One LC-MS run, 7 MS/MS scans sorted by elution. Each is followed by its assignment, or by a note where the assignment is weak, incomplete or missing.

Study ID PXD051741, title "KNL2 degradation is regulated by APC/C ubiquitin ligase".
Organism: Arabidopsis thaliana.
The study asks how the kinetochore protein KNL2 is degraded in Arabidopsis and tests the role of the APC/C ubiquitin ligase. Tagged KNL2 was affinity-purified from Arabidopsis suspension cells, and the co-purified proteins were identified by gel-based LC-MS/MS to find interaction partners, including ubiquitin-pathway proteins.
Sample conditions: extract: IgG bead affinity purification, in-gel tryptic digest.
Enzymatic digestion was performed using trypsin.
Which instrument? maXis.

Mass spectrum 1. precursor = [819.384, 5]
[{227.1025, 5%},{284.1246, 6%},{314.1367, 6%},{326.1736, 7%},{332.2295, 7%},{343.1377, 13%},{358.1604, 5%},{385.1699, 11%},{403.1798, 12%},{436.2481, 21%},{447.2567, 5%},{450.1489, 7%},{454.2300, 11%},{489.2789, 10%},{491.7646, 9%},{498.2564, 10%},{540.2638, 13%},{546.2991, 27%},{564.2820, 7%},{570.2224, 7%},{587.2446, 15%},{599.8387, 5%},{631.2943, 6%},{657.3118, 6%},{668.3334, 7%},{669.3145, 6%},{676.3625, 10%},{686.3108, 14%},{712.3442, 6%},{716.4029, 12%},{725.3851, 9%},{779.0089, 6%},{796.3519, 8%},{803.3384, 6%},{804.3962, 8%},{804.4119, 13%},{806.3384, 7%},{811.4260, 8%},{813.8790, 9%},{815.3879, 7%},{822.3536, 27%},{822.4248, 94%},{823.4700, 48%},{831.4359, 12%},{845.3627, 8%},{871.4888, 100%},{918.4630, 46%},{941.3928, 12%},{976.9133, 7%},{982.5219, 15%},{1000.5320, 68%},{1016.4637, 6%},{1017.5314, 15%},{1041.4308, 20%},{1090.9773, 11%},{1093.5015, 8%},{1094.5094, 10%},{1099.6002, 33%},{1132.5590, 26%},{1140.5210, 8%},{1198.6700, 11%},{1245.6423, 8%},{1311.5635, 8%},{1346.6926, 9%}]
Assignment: WSSPEVQPQQQQM(ox)AHSHDAETFEAEVVEPVEVDGKK (prob. 0.60)
Measured neutral mass: 4091.884 Da
Ion assignments:
[{227.1025, 5%} [?],{284.1246, 6%} [?],{314.1367, 6%} [internal SPE],{326.1736, 7%} [internal PEV],{332.2295, 7%} [y3],{343.1377, 13%} [b3-H2O],{358.1604, 5%} [?],{385.1699, 11%} [?],{403.1798, 12%} [?],{436.2481, 21%} [y8^2],{447.2567, 5%} [y4],{450.1489, 7%} [?],{454.2300, 11%} [internal PEVQ],{489.2789, 10%} [?],{491.7646, 9%} [y9-H2O^2],{498.2564, 10%} [?],{540.2638, 13%} [internal PVEVD],{546.2991, 27%} [?],{564.2820, 7%} [?],{570.2224, 7%} [?],{587.2446, 15%} [b5],{599.8387, 5%} [y11^2],{631.2943, 6%} [?],{657.3118, 6%} [?],{668.3334, 7%} [?],{669.3145, 6%} [?],{676.3625, 10%} [?],{686.3108, 14%} [b6],{712.3442, 6%} [?],{716.4029, 12%} [?],{725.3851, 9%} [?],{779.0089, 6%} [?],{796.3519, 8%} [?],{803.3384, 6%} [?],{804.3962, 8%} [?],{804.4119, 13%} [?],{806.3384, 7%} [?],{811.4260, 8%} [?],{813.8790, 9%} [?],{815.3879, 7%} [?],{822.3536, 27%} [?],{822.4248, 94%} [?],{823.4700, 48%} [?],{831.4359, 12%} [?],{845.3627, 8%} [?],{871.4888, 100%} [y8],{918.4630, 46%} [?],{941.3928, 12%} [?],{976.9133, 7%} [?],{982.5219, 15%} [y9-H2O],{1000.5320, 68%} [y9],{1016.4637, 6%} [?],{1017.5314, 15%} [?],{1041.4308, 20%} [?],{1090.9773, 11%} [?],{1093.5015, 8%} [?],{1094.5094, 10%} [?],{1099.6002, 33%} [y10],{1132.5590, 26%} [?],{1140.5210, 8%} [?],{1198.6700, 11%} [y11],{1245.6423, 8%} [?],{1311.5635, 8%} [?],{1346.6926, 9%} [?]]

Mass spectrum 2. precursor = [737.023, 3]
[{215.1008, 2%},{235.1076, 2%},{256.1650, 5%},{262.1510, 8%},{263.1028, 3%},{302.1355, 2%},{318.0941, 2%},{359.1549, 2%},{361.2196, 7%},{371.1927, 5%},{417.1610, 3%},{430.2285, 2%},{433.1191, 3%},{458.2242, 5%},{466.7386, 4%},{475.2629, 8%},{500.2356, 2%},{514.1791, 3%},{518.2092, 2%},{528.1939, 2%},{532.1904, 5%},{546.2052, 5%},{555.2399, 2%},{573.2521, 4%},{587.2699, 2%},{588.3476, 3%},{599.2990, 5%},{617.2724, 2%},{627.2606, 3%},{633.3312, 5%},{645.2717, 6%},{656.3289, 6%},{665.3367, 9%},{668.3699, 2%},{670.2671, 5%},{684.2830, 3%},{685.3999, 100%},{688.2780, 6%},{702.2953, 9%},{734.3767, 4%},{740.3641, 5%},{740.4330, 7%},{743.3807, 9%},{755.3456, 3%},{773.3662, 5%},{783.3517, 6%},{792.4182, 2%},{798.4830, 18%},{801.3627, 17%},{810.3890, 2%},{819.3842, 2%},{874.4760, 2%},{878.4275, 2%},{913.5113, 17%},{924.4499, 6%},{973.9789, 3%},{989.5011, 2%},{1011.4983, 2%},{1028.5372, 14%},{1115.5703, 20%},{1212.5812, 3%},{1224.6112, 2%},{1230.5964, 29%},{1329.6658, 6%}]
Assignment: DFVDISKEDLDLGDKNEEK (prob. 0.90)
Modified residues: none | Measured neutral mass: 2208.047 Da | Order not fixed by the main ion series: D1-F2, D4-I5, S6-D11, G13-K19
Ion assignments:
[{215.1008, 2%} [?],{235.1076, 2%} [a2],{256.1650, 5%} [?],{262.1510, 8%} [?],{263.1028, 3%} [b2],{302.1355, 2%} [?],{318.0941, 2%} [?],{359.1549, 2%} [?],{361.2196, 7%} [?],{371.1927, 5%} [?],{417.1610, 3%} [?],{430.2285, 2%} [?],{433.1191, 3%} [?],{458.2242, 5%} [y8-NH3^2],{466.7386, 4%} [y8^2],{475.2629, 8%} [?],{500.2356, 2%} [?],{514.1791, 3%} [?],{518.2092, 2%} [?],{528.1939, 2%} [?],{532.1904, 5%} [?],{546.2052, 5%} [?],{555.2399, 2%} [?],{573.2521, 4%} [?],{587.2699, 2%} [?],{588.3476, 3%} [?],{599.2990, 5%} [?],{617.2724, 2%} [?],{627.2606, 3%} [?],{633.3312, 5%} [?],{645.2717, 6%} [?],{656.3289, 6%} [?],{665.3367, 9%} [?],{668.3699, 2%} [?],{670.2671, 5%} [?],{684.2830, 3%} [?],{685.3999, 100%} [?],{688.2780, 6%} [?],{702.2953, 9%} [?],{734.3767, 4%} [?],{740.3641, 5%} [?],{740.4330, 7%} [?],{743.3807, 9%} [?],{755.3456, 3%} [?],{773.3662, 5%} [?],{783.3517, 6%} [?],{792.4182, 2%} [?],{798.4830, 18%} [?],{801.3627, 17%} [y7-H2O],{810.3890, 2%} [y14^2],{819.3842, 2%} [y7],{874.4760, 2%} [?],{878.4275, 2%} [?],{913.5113, 17%} [?],{924.4499, 6%} [y16^2],{973.9789, 3%} [y17^2],{989.5011, 2%} [?],{1011.4983, 2%} [?],{1028.5372, 14%} [?],{1115.5703, 20%} [?],{1212.5812, 3%} [?],{1224.6112, 2%} [?],{1230.5964, 29%} [?],{1329.6658, 6%} [?]]

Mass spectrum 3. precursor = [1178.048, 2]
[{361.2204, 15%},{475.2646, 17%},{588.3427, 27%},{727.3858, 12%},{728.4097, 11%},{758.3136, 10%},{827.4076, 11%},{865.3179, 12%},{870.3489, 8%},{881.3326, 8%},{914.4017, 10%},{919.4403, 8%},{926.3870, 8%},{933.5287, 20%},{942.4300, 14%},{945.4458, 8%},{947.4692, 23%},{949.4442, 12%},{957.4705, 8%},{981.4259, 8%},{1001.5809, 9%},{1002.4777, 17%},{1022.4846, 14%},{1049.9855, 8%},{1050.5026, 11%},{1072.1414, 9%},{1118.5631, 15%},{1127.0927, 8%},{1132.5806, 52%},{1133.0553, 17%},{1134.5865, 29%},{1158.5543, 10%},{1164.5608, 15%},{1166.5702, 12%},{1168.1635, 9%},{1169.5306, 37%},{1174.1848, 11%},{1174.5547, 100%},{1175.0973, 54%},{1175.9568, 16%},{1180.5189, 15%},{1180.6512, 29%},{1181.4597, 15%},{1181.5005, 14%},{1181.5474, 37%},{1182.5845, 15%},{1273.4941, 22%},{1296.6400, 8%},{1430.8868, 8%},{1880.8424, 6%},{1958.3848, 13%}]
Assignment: EQDGYSNSEM(ox)LQQQILNVSR (prob. 0.60)
Measured neutral mass: 2354.081 Da
Ion assignments:
[{361.2204, 15%} [y3],{475.2646, 17%} [y4],{588.3427, 27%} [y5],{727.3858, 12%} [?],{728.4097, 11%} [?],{758.3136, 10%} [?],{827.4076, 11%} [?],{865.3179, 12%} [?],{870.3489, 8%} [?],{881.3326, 8%} [b8],{914.4017, 10%} [?],{919.4403, 8%} [?],{926.3870, 8%} [?],{933.5287, 20%} [?],{942.4300, 14%} [?],{945.4458, 8%} [?],{947.4692, 23%} [?],{949.4442, 12%} [?],{957.4705, 8%} [?],{981.4259, 8%} [?],{1001.5809, 9%} [?],{1002.4777, 17%} [?],{1022.4846, 14%} [?],{1049.9855, 8%} [?],{1050.5026, 11%} [?],{1072.1414, 9%} [?],{1118.5631, 15%} [?],{1127.0927, 8%} [?],{1132.5806, 52%} [?],{1133.0553, 17%} [?],{1134.5865, 29%} [?],{1158.5543, 10%} [?],{1164.5608, 15%} [?],{1166.5702, 12%} [?],{1168.1635, 9%} [?],{1169.5306, 37%} [p-NH3^2],{1174.1848, 11%} [?],{1174.5547, 100%} [?],{1175.0973, 54%} [?],{1175.9568, 16%} [?],{1180.5189, 15%} [?],{1180.6512, 29%} [?],{1181.4597, 15%} [?],{1181.5005, 14%} [?],{1181.5474, 37%} [?],{1182.5845, 15%} [?],{1273.4941, 22%} [?],{1296.6400, 8%} [?],{1430.8868, 8%} [?],{1880.8424, 6%} [b16],{1958.3848, 13%} [?]]

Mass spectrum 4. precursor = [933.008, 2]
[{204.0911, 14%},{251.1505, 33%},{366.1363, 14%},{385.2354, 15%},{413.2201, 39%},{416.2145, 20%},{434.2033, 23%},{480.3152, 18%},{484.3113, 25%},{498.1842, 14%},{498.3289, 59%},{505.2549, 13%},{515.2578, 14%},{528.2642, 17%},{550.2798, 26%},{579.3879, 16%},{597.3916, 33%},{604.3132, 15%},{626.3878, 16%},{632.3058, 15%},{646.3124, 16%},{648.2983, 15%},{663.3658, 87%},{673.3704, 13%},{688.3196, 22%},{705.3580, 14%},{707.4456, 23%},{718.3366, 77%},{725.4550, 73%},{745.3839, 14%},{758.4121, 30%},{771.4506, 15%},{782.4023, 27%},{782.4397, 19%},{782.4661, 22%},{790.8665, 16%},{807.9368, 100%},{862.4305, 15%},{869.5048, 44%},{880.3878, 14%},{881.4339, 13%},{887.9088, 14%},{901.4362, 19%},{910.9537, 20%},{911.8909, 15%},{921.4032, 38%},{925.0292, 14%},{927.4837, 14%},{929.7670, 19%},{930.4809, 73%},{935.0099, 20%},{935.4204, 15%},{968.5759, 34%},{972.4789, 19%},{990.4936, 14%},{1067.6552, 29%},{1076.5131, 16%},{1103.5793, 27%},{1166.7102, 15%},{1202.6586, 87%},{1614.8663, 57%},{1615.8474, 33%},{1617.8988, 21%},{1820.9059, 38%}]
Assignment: LHPAMLPSFISPSLAQR (prob. 0.90)
Modified residues: none | Measured neutral mass: 1864.001 Da | Order not fixed by the main ion series: L1-H2, P3-M5, P7-I10, S11-R17
Ion assignments:
[{204.0911, 14%} [?],{251.1505, 33%} [b2],{366.1363, 14%} [?],{385.2354, 15%} [?],{413.2201, 39%} [internal PAML],{416.2145, 20%} [?],{434.2033, 23%} [?],{480.3152, 18%} [?],{484.3113, 25%} [?],{498.1842, 14%} [?],{498.3289, 59%} [?],{505.2549, 13%} [?],{515.2578, 14%} [?],{528.2642, 17%} [?],{550.2798, 26%} [b5],{579.3879, 16%} [?],{597.3916, 33%} [?],{604.3132, 15%} [?],{626.3878, 16%} [?],{632.3058, 15%} [?],{646.3124, 16%} [?],{648.2983, 15%} [?],{663.3658, 87%} [b6],{673.3704, 13%} [?],{688.3196, 22%} [?],{705.3580, 14%} [?],{707.4456, 23%} [?],{718.3366, 77%} [?],{725.4550, 73%} [?],{745.3839, 14%} [?],{758.4121, 30%} [y7],{771.4506, 15%} [?],{782.4023, 27%} [?],{782.4397, 19%} [?],{782.4661, 22%} [?],{790.8665, 16%} [?],{807.9368, 100%} [y15^2],{862.4305, 15%} [?],{869.5048, 44%} [?],{880.3878, 14%} [?],{881.4339, 13%} [?],{887.9088, 14%} [?],{901.4362, 19%} [?],{910.9537, 20%} [?],{911.8909, 15%} [?],{921.4032, 38%} [?],{925.0292, 14%} [?],{927.4837, 14%} [?],{929.7670, 19%} [?],{930.4809, 73%} [?],{935.0099, 20%} [?],{935.4204, 15%} [?],{968.5759, 34%} [?],{972.4789, 19%} [?],{990.4936, 14%} [?],{1067.6552, 29%} [?],{1076.5131, 16%} [?],{1103.5793, 27%} [?],{1166.7102, 15%} [?],{1202.6586, 87%} [y11],{1614.8663, 57%} [y15],{1615.8474, 33%} [?],{1617.8988, 21%} [?],{1820.9059, 38%} [?]]

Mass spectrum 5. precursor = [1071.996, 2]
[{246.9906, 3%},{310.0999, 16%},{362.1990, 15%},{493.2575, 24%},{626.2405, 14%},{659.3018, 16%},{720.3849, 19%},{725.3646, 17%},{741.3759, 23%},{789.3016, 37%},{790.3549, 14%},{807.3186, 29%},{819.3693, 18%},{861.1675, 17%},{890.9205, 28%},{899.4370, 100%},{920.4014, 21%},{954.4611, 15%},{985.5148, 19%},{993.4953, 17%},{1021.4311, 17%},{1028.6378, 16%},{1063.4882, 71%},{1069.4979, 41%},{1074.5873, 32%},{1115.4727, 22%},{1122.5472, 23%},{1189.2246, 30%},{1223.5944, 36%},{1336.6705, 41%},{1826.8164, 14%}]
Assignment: ESEPSNYLTEC(cam)IINTSSAK (prob. 0.90)
Modified residues: carbamidomethylation on C11 | Measured neutral mass: 2141.977 Da | Order not fixed by the main ion series: E1-E3, P4-Y7, C11-I12, I13-N14, T15-K19
Ion assignments:
[{246.9906, 3%} [?],{310.0999, 16%} [?],{362.1990, 15%} [?],{493.2575, 24%} [y5],{626.2405, 14%} [b6-H2O],{659.3018, 16%} [?],{720.3849, 19%} [y7],{725.3646, 17%} [?],{741.3759, 23%} [y13-H2O^2],{789.3016, 37%} [b7-H2O],{790.3549, 14%} [?],{807.3186, 29%} [b7],{819.3693, 18%} [?],{861.1675, 17%} [?],{890.9205, 28%} [y16-NH3^2],{899.4370, 100%} [y16^2],{920.4014, 21%} [b8],{954.4611, 15%} [?],{985.5148, 19%} [?],{993.4953, 17%} [y9],{1021.4311, 17%} [b9],{1028.6378, 16%} [?],{1063.4882, 71%} [p-NH3^2],{1069.4979, 41%} [?],{1074.5873, 32%} [?],{1115.4727, 22%} [?],{1122.5472, 23%} [y10],{1189.2246, 30%} [?],{1223.5944, 36%} [y11],{1336.6705, 41%} [y12],{1826.8164, 14%} [?]]

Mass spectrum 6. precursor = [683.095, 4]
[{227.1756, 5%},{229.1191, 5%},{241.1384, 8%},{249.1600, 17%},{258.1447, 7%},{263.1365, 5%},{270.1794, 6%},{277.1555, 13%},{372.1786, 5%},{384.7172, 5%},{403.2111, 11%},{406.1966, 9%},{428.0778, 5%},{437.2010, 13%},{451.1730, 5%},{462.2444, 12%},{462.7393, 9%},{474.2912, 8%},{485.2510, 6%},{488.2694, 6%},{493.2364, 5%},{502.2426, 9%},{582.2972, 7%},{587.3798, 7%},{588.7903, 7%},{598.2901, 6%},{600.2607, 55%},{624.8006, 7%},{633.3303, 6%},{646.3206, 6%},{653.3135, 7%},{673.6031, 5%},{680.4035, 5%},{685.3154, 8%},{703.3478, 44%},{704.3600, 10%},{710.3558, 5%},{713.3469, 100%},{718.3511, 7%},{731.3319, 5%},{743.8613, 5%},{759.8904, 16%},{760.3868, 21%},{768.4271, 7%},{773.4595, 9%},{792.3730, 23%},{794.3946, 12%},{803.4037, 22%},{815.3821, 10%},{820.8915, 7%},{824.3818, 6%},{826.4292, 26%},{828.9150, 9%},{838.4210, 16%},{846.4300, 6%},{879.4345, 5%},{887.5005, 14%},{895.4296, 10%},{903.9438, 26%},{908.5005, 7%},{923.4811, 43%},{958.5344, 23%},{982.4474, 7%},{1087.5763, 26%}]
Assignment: VAVFSQHHVDGLDLSSNPLLYMMR (prob. 0.90)
Modified residues: none | Measured neutral mass: 2728.351 Da | Order not fixed by the main ion series: V1-V3, F4-D13, S16-N17, M22-R24
Ion assignments:
[{227.1756, 5%} [internal LL],{229.1191, 5%} [internal LD],{241.1384, 8%} [?],{249.1600, 17%} [internal LY-CO],{258.1447, 7%} [?],{263.1365, 5%} [?],{270.1794, 6%} [b3],{277.1555, 13%} [internal LY],{372.1786, 5%} [?],{384.7172, 5%} [?],{403.2111, 11%} [?],{406.1966, 9%} [?],{428.0778, 5%} [?],{437.2010, 13%} [y3],{451.1730, 5%} [?],{462.2444, 12%} [y7^2],{462.7393, 9%} [?],{474.2912, 8%} [?],{485.2510, 6%} [?],{488.2694, 6%} [?],{493.2364, 5%} [?],{502.2426, 9%} [?],{582.2972, 7%} [?],{587.3798, 7%} [?],{588.7903, 7%} [?],{598.2901, 6%} [?],{600.2607, 55%} [y4],{624.8006, 7%} [?],{633.3303, 6%} [?],{646.3206, 6%} [?],{653.3135, 7%} [?],{673.6031, 5%} [?],{680.4035, 5%} [?],{685.3154, 8%} [?],{703.3478, 44%} [b13^2],{704.3600, 10%} [?],{710.3558, 5%} [?],{713.3469, 100%} [y5],{718.3511, 7%} [?],{731.3319, 5%} [?],{743.8613, 5%} [?],{759.8904, 16%} [b14^2],{760.3868, 21%} [b14^2 13C],{768.4271, 7%} [?],{773.4595, 9%} [?],{792.3730, 23%} [?],{794.3946, 12%} [b15-H2O^2],{803.4037, 22%} [b15^2],{815.3821, 10%} [?],{820.8915, 7%} [?],{824.3818, 6%} [?],{826.4292, 26%} [y6],{828.9150, 9%} [?],{838.4210, 16%} [b16-NH3^2],{846.4300, 6%} [?],{879.4345, 5%} [?],{887.5005, 14%} [?],{895.4296, 10%} [b17-NH3^2],{903.9438, 26%} [b17^2],{908.5005, 7%} [?],{923.4811, 43%} [y7],{958.5344, 23%} [?],{982.4474, 7%} [?],{1087.5763, 26%} [?]]

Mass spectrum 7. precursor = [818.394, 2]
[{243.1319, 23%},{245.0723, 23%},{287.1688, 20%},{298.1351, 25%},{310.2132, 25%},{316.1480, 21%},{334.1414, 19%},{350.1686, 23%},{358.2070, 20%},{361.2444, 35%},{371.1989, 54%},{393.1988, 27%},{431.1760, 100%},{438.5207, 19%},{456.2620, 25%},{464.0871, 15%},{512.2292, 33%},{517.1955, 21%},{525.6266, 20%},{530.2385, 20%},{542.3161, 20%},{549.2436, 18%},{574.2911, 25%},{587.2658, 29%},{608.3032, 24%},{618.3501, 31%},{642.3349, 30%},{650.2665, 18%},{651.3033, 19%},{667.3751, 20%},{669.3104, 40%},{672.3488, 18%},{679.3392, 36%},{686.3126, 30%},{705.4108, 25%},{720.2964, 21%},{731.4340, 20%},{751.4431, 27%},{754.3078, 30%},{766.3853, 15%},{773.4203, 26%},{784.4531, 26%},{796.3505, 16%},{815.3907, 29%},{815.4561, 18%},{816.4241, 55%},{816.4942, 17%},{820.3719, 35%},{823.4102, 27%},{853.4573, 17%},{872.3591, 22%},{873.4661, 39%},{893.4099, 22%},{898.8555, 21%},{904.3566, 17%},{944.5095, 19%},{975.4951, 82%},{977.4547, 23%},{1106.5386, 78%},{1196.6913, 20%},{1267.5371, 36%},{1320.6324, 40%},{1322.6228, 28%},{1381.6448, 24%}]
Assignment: DSIDVMDEIQEITK (prob. 0.99)
Modified residues: none | Measured neutral mass: 1634.773 Da | Order not fixed by the main ion series: D1-I3, D7-E8, Q10-E11, I12-K14
Ion assignments:
[{243.1319, 23%} [?],{245.0723, 23%} [?],{287.1688, 20%} [?],{298.1351, 25%} [b3-H2O],{310.2132, 25%} [?],{316.1480, 21%} [b3],{334.1414, 19%} [?],{350.1686, 23%} [?],{358.2070, 20%} [?],{361.2444, 35%} [y3],{371.1989, 54%} [?],{393.1988, 27%} [?],{431.1760, 100%} [b4],{438.5207, 19%} [?],{456.2620, 25%} [?],{464.0871, 15%} [?],{512.2292, 33%} [b5-H2O],{517.1955, 21%} [?],{525.6266, 20%} [?],{530.2385, 20%} [b5],{542.3161, 20%} [?],{549.2436, 18%} [?],{574.2911, 25%} [?],{587.2658, 29%} [?],{608.3032, 24%} [?],{618.3501, 31%} [y5],{642.3349, 30%} [?],{650.2665, 18%} [?],{651.3033, 19%} [?],{667.3751, 20%} [?],{669.3104, 40%} [?],{672.3488, 18%} [?],{679.3392, 36%} [?],{686.3126, 30%} [?],{705.4108, 25%} [?],{720.2964, 21%} [?],{731.4340, 20%} [y6],{751.4431, 27%} [?],{754.3078, 30%} [?],{766.3853, 15%} [?],{773.4203, 26%} [?],{784.4531, 26%} [?],{796.3505, 16%} [?],{815.3907, 29%} [?],{815.4561, 18%} [?],{816.4241, 55%} [?],{816.4942, 17%} [?],{820.3719, 35%} [?],{823.4102, 27%} [?],{853.4573, 17%} [?],{872.3591, 22%} [?],{873.4661, 39%} [?],{893.4099, 22%} [?],{898.8555, 21%} [?],{904.3566, 17%} [?],{944.5095, 19%} [?],{975.4951, 82%} [y8],{977.4547, 23%} [?],{1106.5386, 78%} [y9],{1196.6913, 20%} [?],{1267.5371, 36%} [?],{1320.6324, 40%} [y11],{1322.6228, 28%} [?],{1381.6448, 24%} [?]]